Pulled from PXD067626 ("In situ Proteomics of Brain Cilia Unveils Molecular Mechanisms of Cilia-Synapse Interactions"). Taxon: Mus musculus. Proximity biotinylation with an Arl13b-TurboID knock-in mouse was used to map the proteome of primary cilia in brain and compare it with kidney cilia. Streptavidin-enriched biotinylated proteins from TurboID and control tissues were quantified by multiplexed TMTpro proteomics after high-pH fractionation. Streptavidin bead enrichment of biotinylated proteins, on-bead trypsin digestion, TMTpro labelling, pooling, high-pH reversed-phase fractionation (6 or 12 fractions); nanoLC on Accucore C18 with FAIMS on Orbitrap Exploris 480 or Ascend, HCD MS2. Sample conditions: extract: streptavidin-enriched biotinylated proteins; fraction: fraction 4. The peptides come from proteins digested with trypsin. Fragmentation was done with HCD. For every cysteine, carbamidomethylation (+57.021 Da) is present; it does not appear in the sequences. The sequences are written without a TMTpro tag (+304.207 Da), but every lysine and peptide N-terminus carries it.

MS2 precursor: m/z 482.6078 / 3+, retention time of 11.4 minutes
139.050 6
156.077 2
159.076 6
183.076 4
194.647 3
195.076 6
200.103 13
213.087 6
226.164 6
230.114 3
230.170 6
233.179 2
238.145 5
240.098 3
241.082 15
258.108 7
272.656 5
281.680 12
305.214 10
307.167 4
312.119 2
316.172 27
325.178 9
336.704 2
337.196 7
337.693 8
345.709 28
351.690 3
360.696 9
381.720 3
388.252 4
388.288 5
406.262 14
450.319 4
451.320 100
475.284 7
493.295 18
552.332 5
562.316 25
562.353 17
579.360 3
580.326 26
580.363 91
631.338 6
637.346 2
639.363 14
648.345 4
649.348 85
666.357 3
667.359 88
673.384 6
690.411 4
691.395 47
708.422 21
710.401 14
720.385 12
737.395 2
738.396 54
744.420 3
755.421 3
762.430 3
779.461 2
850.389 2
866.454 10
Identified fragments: y1 +K 451.320, y1²⁺ 226.164, y2 +E 580.363, y3 +Q 708.422, y4 +A 779.461, b1 +T 406.262, b2 +S 493.295, b3 +S 580.326, b4 +S 667.359, b5 +A 738.396, b6 +Q 866.454, y2-H2O 562.353, y2-H2O²⁺ 281.680, y3-H2O 690.411, y3-NH3 691.395, y3-H2O²⁺ 345.709, y4-NH3 762.430, y4-NH3²⁺ 381.720, b2-H2O 475.284, b3-H2O 562.316, b4-H2O 649.348, b5-H2O 720.385, a3 552.332, a4 639.363, a5 710.401, internal SA 159.076, internal AQ 200.103, internal QE-CO 230.114, internal QE-H2O 240.098, internal QE 258.108, whole tag 305.214
Best hit: TSSSAQEK
Estimated confidence: confident
Calculated mass: 1444.8019 Da
Backbone bonds with an ion: 7 of 7
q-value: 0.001
Protein match: Protein bassoon (Bsn, O88737)
Location: 614-621
Precursor neutral mass: 1444.802 Da